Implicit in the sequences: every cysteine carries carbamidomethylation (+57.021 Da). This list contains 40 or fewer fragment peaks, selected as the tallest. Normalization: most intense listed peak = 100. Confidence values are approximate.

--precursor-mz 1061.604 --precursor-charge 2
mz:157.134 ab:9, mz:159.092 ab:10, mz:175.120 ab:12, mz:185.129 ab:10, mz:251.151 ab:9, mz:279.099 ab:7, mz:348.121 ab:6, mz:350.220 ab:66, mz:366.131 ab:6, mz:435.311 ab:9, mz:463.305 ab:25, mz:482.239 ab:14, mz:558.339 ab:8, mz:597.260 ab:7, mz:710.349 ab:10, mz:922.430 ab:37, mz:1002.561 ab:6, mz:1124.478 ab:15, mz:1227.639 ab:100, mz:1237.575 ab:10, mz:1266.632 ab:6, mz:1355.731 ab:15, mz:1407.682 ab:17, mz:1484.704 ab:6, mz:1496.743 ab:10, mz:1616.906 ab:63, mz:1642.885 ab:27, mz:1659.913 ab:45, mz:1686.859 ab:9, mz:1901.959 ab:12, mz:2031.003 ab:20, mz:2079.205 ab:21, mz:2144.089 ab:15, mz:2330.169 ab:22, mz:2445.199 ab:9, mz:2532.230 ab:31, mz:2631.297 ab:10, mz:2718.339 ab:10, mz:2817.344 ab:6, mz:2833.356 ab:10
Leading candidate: VLHLPAVAEK[+43.0058]TFLVTIGDR (doubtful)
Labelled peaks:
175.12  y1+
350.22  b3+
435.31  a4+
463.31  b4+
1642.89  y15-NH3+
1659.91  y15+

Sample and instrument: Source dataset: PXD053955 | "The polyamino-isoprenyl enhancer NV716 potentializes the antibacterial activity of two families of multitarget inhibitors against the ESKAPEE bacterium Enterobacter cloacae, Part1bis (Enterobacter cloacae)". Source organism: Enterobacter cloacae. The study tests whether the membrane-permeabilizing enhancer NV716 lets oxadiazolone (OX) and cyclipostin/cyclophostin (CyC) inhibitors act on Enterobacter cloacae. It identifies their protein targets by click-chemistry activity-based protein profiling. Cultures were treated with alkyne probes iBPyneOX or CyC32yne plus NV716, or DMSO plus NV716 as the control. Biotin-clicked proteins were enriched on streptavidin and compared by label-free quantification. The sample: strain: ATCC 23355; material: cell lysate; extract: streptavidin enrichment of click-labelled proteins. The digest was prepared with trypsin. Acquired on Q Exactive Plus. Note that fragments of known charge are reported as if singly charged.